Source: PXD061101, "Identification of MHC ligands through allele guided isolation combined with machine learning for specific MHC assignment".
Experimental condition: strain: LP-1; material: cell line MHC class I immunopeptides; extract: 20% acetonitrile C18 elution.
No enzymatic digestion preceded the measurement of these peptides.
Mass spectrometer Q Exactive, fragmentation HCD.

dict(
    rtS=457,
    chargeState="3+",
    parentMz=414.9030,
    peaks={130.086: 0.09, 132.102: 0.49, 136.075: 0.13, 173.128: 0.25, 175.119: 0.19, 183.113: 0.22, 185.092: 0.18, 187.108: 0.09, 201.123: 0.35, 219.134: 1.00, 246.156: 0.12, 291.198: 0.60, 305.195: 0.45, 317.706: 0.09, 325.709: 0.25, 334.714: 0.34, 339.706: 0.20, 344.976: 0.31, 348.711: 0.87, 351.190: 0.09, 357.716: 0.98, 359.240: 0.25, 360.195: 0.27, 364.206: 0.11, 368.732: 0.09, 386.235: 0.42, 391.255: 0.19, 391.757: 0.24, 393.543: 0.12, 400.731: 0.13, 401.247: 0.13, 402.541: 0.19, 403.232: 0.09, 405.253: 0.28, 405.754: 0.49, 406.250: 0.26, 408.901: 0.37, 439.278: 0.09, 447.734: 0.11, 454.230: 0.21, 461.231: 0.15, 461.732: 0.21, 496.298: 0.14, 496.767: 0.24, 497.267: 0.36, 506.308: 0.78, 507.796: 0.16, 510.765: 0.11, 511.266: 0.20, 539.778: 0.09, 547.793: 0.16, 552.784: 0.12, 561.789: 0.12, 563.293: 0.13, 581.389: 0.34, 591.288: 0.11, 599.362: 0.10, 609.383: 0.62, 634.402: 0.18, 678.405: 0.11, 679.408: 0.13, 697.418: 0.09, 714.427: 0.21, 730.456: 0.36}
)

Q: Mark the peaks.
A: 175.119 y1 +R, 246.156 y2 +A, 359.240 y3 +I, 506.308 y4 +F, 634.402 y5 +K, 317.706 y5++, 386.235 y6++ +H, 507.796 y8++ +KD, 454.230 b4-H2O, 591.288 b5-H2O, 360.195 b6-H2O++, 201.123 a2, 408.901 parent-H2O+++

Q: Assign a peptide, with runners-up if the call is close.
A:
1. EVKDHKFIAR (high, 99%)

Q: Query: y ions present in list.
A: y1, y2, y3, y4, y5, y6 and y8.